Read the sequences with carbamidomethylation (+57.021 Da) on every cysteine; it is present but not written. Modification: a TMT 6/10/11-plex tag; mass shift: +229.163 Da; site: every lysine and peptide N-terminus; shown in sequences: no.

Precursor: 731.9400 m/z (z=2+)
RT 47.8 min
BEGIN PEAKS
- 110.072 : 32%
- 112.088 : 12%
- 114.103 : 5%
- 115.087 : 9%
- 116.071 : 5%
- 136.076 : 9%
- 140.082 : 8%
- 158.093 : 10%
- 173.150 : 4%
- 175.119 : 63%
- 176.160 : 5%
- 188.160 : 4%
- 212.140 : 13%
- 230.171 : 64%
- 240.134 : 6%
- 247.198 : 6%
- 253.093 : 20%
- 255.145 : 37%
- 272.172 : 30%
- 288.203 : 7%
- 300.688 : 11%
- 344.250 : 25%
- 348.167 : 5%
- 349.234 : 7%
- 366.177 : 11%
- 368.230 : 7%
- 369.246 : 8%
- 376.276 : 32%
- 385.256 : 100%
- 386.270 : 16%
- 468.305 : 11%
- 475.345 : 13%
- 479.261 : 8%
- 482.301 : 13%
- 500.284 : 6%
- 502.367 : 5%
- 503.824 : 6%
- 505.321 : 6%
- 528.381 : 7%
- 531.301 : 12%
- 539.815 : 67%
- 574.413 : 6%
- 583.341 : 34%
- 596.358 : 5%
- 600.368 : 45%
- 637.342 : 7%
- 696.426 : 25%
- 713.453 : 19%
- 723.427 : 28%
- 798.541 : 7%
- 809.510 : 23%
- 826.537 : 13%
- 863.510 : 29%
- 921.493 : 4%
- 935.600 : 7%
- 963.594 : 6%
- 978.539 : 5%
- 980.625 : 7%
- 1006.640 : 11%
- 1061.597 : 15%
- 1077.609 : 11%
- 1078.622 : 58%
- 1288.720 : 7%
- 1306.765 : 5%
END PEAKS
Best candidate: RVDLIHDLPR, 0.99
Modifications: only the fixed ones
Monoisotopic mass: 1461.8619 Da
Precursor error: +2.4 ppm
Source protein: Titin (Ttn, A2ASS6)
Organism: Mus musculus
Stretches of unproven order: none
Assigned peaks: 385.256 (y3), 539.815 (b7 2+), 230.171 (tag ion), 175.119 (y1), 1078.622 (b7), 600.368 (b3), 255.145 (y2-NH3), 583.341 (b3-NH3), 110.072 (H immonium), 272.172 (y2), 863.510 (y7), 723.427 (prec-NH3 2+), 696.426 (b4-NH3), 809.510 (b5-NH3), 253.093 (int(HD)), 713.453 (b4), 386.270 (b1), 1061.597 (b7-NH3), 826.537 (b5), 482.301 (b6 2+), 531.301 (b7-NH3 2+), 112.088 (R-NH3 immonium), 1077.609 (y9), 366.177 (int(IHD)), 158.093 (y1-NH3), 479.261 (int(DLIH)), 935.600 (a6), 368.230 (y3-NH3), 798.541 (a5), 637.342 (y5), 963.594 (b6), 500.284 (y4), 978.539 (y8), 596.358 (b8 2+)

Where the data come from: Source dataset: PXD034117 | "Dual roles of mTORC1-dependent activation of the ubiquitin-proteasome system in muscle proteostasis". The biological source of the sample is Mus musculus. Conditions of this sample: material: skeletal muscle. The proteins were cleaved with trypsin. For these measurements the instrument was Q Exactive HF.